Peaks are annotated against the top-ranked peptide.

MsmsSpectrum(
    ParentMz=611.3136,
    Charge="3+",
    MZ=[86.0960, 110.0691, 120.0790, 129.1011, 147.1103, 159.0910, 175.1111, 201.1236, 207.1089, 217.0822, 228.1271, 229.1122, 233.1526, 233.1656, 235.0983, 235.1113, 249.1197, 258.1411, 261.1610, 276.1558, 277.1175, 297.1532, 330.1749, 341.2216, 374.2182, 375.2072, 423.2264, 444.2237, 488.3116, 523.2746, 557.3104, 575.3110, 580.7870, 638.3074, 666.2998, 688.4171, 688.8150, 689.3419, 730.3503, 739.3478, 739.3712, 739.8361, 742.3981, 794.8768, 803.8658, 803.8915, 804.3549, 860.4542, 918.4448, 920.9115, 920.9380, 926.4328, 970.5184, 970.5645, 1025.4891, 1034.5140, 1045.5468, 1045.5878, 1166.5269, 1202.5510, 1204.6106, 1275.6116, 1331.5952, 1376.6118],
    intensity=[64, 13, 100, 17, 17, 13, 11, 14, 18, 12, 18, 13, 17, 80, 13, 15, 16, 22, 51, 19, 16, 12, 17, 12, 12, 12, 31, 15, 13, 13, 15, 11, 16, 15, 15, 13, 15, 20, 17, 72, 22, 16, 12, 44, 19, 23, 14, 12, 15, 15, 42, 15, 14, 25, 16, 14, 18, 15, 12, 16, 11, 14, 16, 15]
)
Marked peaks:
147.1103 → y1 +K
739.8361 → y13(2+)
129.1011 → b2(2+) +KK
330.1749 → b6(2+)
1045.5468 → b9 +EEK
523.2746 → b9(2+)
580.7870 → b10(2+) +D
86.0960 → imm(L/I)
Top hit: KKPASM(ox)EEKDSLPNNK - highly likely
Matched intensity: 13% | From protein: Regulator of nonsense transcripts 2 (UPF2, Q9HAU5) | Residues: 6-21 | Taxon: Homo sapiens | Observed mass: 1830.919 Da | Order taken from the database: A4-M6, E7-K9, S11-N15

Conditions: Source organism: Homo sapiens. Proteins were cut into peptides with trypsin. The spectra were recorded on TripleTOF 5600.